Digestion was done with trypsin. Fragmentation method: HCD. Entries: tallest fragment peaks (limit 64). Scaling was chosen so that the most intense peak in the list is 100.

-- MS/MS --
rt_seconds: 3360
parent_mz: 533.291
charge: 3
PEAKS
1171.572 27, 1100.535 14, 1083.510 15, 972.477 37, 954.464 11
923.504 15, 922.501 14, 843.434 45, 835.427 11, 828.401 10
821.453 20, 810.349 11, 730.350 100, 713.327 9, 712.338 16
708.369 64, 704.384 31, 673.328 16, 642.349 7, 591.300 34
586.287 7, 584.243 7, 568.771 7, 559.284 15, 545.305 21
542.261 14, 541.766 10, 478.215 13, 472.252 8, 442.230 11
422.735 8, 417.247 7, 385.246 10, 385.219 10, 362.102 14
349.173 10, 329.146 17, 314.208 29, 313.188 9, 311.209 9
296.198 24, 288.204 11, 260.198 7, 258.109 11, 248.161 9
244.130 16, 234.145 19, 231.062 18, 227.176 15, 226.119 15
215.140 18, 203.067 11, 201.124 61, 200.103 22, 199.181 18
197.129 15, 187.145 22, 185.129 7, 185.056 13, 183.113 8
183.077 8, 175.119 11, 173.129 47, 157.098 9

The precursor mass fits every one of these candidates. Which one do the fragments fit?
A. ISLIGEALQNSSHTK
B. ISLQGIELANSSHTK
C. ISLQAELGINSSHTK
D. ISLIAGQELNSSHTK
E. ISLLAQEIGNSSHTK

Best fit: E
Looking at matched b and y ions, we get 9 for A, 7 for B, 9 for C, 10 for D and 13 for E.

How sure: secure
Ion assignments:
248.161: y2
385.219: y3
472.252: y4
559.284: y5
673.328: y6
730.350: y7
843.434: y8
972.477: y9
1100.535: y10
1171.572: y11
586.287: y11(2+)
201.124: b2
314.208: b3
542.261: y5-NH3
712.338: y7-H2O
713.327: y7-NH3
954.464: y9-H2O
1083.510: y10-NH3
541.766: y10-H2O(2+)
183.113: b2-H2O
296.198: b3-H2O
173.129: a2
185.129: int. LA
199.181: int. LL-CO
200.103: int. AQ
227.176: int. LL
258.109: int. QE
313.188: int. LAQ
329.146: int. AQE
385.246: int. SLLA
442.230: int. LAQE